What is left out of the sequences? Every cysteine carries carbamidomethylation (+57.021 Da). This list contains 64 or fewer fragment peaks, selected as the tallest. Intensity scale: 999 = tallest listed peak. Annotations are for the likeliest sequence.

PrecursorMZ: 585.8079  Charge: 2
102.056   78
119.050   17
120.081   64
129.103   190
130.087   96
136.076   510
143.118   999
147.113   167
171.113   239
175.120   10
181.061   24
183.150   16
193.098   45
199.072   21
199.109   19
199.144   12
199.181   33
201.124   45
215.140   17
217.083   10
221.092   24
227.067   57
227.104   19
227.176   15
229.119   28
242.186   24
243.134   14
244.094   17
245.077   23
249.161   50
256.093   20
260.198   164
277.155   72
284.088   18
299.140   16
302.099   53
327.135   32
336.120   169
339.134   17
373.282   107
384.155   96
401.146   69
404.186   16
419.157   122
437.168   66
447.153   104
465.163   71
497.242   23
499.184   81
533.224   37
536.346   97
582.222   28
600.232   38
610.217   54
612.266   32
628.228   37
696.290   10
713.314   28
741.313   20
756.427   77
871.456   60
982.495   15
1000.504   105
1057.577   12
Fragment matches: 102.056 [imm E] | 129.103 [y1-18] | 130.087 [y1-17] | 136.076 [imm Y] | 143.118 [a2] | 147.113 [y1] | 171.113 [b2] | 193.098 [internal GY-28] | 199.181 [internal LL-28] | 201.124 [internal VE-28] | 217.083 [internal ED-28] | 221.092 [internal GY] | 227.067 [internal ED-18] | 227.176 [internal LL] | 229.119 [internal VE] | 242.186 [y2-18] | 245.077 [internal ED] | 249.161 [internal YL-28] | 260.198 [y2] | 277.155 [internal YL] | 284.088 [internal EDG-18] | 299.140 [internal YY-28] | 302.099 [internal EDG] | 327.135 [internal YY] | 336.120 [internal DGY] | 373.282 [y3] | 384.155 [internal GYY] | 465.163 [internal EDGY] | 497.242 [internal GYYL] | 499.184 [internal DGYY] | 536.346 [y4] | 756.427 [y6] | 871.456 [y7] | 982.495 [y8-18] | 1000.504 [y8]
Potential peptides: {"AVEDGYYLLK": 0.99}
PTMs: none | Theoretical neutral mass: 1169.5968 Da | Precursor error: +3.8 ppm | Share of listed intensity explained: 80% | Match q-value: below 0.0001 | Precursor neutral mass: 1169.601 Da

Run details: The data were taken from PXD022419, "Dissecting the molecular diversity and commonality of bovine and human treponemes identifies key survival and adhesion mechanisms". The sample was digested using trypsin. The instrument was Q Exactive.